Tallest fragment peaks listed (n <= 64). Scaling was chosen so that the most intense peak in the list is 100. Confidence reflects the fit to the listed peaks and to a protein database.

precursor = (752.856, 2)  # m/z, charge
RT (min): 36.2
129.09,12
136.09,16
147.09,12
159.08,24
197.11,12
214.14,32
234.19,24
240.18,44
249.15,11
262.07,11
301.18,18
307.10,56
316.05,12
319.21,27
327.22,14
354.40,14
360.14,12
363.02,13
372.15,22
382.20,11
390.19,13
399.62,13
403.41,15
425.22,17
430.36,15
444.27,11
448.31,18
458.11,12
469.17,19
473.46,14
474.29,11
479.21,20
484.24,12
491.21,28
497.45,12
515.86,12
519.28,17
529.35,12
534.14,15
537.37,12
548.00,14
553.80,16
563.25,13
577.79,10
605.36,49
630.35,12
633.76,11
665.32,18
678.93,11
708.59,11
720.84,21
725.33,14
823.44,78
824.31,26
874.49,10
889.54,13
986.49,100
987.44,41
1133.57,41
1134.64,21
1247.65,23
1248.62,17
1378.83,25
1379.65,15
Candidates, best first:
1. ASVNFYAFNTAGN(+0.98)K, probability 0.99
PTMs: deamidation on N13
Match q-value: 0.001
From protein: Phage-associated protein (Ccel_3065, B8I925)
Protein positions: 135-148
Protein's organism: Ruminiclostridium cellulolyticum
Measured neutral mass: 1503.697 Da
Peak labels: 147.09 (y(1)), 262.07 (y(2)), 319.21 (y(3)), 390.19 (y(4)), 491.21 (y(5)), 605.36 (y(6)), 823.44 (y(8)), 986.49 (y(9)), 1133.57 (y(10)), 1247.65 (y(11)), 159.08 (b(2)), 372.15 (b(4)), 519.28 (b(5)), 129.09 (y(1)-H2O), 301.18 (y(3)-H2O), 240.18 (b(3)-H2O), 665.32 (b(6)-NH3), 136.09 (immonium Y), 824.31 (y(8) isotope), 987.44 (y(9) isotope), 1134.64 (y(10) isotope), 1248.62 (y(11) isotope)

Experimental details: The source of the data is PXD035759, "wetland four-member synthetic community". Sample details: organism: Ruminiclostridium cellulolyticum + Desulfovibrio vulgaris + Methanospirillum hungatei + Methanosaeta concilii; strain: H10 + Hildenborough + JF-1 + GP6; material: cells (quad-culture cell pellet); medium: modified VM medium with 10 g/L cellulose. Proteolysis: trypsin. Acquisition: HCD on LTQ Orbitrap Elite. The fragment scans are low resolution (about ±0.5 m/z).